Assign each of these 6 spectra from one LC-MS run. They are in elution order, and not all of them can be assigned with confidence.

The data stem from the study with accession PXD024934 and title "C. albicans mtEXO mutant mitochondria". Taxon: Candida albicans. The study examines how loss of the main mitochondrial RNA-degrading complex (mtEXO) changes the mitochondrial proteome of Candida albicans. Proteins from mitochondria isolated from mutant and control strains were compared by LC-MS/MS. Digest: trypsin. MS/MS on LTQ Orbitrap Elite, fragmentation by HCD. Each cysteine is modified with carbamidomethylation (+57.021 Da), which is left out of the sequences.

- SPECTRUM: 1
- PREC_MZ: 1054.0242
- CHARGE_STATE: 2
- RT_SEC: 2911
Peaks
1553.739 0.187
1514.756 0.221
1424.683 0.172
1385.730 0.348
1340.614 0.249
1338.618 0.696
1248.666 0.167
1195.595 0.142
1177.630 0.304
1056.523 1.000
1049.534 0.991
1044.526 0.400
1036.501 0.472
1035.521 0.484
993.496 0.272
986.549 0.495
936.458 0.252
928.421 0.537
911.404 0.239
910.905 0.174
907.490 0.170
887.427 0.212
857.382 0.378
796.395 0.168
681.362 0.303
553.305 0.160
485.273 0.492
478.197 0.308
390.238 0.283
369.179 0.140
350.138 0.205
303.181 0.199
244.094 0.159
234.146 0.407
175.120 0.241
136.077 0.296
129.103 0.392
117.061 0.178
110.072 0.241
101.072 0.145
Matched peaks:
immonium Q: 101.07
immonium H: 110.07
y1-H2O: 129.10
immonium Y: 136.08
y2: 234.15
internal DQ: 244.09
b3: 350.14
internal PGVD: 369.18
y4: 390.24
b4: 478.20
y5: 553.31
y6: 681.36
y7: 796.40
b7: 857.38
b8-NH3: 911.40
b8: 928.42
b17^2: 936.46
prec-NH3^2: 1044.53
y10: 1049.53
b9: 1056.52
y11: 1177.63
y12: 1248.67
y13: 1385.73
b13: 1424.68
y14: 1514.76
Peptide call: YGEQIEHAKPGVDQYGVSK as its M+2 isotope (0.99)

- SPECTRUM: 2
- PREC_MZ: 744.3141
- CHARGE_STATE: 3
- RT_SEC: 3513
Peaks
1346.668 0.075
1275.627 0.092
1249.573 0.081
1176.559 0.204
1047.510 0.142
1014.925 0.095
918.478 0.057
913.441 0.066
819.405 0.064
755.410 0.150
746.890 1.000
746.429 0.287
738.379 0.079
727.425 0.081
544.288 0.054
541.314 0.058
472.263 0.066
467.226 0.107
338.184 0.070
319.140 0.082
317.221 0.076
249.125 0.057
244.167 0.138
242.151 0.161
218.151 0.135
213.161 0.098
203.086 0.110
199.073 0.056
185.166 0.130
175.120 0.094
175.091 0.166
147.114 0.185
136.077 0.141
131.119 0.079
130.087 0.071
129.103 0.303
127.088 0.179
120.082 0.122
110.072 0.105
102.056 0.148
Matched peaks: no assignments
Peptide call: unassigned

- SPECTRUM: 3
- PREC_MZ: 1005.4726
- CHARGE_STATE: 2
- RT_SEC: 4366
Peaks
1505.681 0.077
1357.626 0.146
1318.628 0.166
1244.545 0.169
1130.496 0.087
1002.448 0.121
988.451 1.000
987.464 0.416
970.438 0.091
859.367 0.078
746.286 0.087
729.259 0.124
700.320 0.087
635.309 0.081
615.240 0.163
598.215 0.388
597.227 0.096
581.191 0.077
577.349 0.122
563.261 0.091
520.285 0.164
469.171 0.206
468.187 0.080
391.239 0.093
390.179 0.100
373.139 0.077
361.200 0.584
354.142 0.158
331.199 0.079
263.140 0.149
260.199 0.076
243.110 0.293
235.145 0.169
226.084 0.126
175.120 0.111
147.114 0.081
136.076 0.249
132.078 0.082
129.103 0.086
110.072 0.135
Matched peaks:
immonium H: 110.07
immonium Y: 136.08
y1: 175.12
a2: 235.15
b2: 263.14
y2: 361.20
internal NQF: 390.18
y4: 563.26
y5: 700.32
y8: 1002.45
y9: 1130.50
y10: 1244.55
y11: 1357.63
Peptide call: YVNQFLNQSTNHSDWR as its M+1 isotope (0.98)

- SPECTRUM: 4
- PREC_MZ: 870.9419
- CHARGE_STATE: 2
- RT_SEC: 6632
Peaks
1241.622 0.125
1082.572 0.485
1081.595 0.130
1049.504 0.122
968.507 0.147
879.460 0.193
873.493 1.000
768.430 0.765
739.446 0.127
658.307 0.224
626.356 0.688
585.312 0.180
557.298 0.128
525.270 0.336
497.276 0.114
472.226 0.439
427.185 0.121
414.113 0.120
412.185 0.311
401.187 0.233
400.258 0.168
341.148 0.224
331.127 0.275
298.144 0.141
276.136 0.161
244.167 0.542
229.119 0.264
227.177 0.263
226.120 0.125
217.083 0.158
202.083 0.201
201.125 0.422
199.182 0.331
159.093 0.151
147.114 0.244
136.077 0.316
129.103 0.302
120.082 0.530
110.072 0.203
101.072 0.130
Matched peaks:
immonium Q: 101.07
y1-H2O: 129.10
y1: 147.11
immonium W: 159.09
a2: 201.13
b2: 229.12
y2: 244.17
b3-H2O: 298.14
internal SEN: 331.13
internal PQD: 341.15
internal PQDA: 412.19
b4-H2O: 427.19
internal PQDAL: 525.27
b6: 658.31
y7: 768.43
y8-NH3: 879.46
y9: 1082.57
Peptide call: DLSENVWQPQDALPK as its M+1 isotope (0.90)

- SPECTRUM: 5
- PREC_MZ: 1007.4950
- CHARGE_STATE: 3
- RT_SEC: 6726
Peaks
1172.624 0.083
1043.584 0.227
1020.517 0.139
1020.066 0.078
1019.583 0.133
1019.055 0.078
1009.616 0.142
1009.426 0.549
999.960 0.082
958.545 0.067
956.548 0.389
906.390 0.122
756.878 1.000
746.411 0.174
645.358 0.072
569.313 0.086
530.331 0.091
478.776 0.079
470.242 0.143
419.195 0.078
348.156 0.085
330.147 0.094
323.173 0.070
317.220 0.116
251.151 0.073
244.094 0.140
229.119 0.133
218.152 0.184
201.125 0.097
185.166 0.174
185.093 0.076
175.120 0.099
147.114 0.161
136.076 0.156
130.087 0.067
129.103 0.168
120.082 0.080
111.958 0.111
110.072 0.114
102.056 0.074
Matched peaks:
immonium E: 102.06
y1-H2O: 129.10
y1-NH3: 130.09
immonium Y: 136.08
y1: 147.11
a2: 185.17
y2-NH3: 201.13
y2: 218.15
y3: 317.22
internal PSY-H2O: 330.15
internal PSY: 348.16
internal PSYA: 419.20
y9^2: 478.78
y5: 530.33
y6: 645.36
y7: 746.41
y9: 956.55
y10: 1043.58
y11: 1172.62
Peptide call: LVPSYAGATEEIENEDQESPLTDNVVAK as its M+2 isotope (0.85)

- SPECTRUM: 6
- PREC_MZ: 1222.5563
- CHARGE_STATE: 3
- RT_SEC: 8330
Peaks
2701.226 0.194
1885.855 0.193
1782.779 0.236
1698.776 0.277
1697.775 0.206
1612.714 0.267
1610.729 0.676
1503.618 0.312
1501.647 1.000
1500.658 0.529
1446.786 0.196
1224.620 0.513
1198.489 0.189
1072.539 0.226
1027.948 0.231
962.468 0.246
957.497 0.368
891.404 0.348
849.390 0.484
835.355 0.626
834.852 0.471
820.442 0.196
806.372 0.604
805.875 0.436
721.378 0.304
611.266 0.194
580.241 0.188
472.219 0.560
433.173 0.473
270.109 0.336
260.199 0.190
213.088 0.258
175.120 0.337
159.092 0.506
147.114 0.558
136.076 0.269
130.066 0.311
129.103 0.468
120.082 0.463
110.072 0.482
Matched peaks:
immonium H: 110.07
y1-H2O: 129.10
immonium Y: 136.08
y1: 147.11
immonium W: 159.09
internal DP: 213.09
y2: 260.20
b4: 472.22
y7: 721.38
y14^2: 805.88
y14^2 13C: 806.37
y8: 820.44
b14^2: 834.85
b14^2 13C: 835.36
y15^2: 849.39
b15^2: 891.40
y9: 957.50
b17^2: 1027.95
y10: 1072.54
y14: 1610.73
y15: 1697.78
y15 13C: 1698.78
Peptide call: NKNDPMHIDEDMLDLWSPDYYDHVSDSTALK as its M+1 isotope (0.90)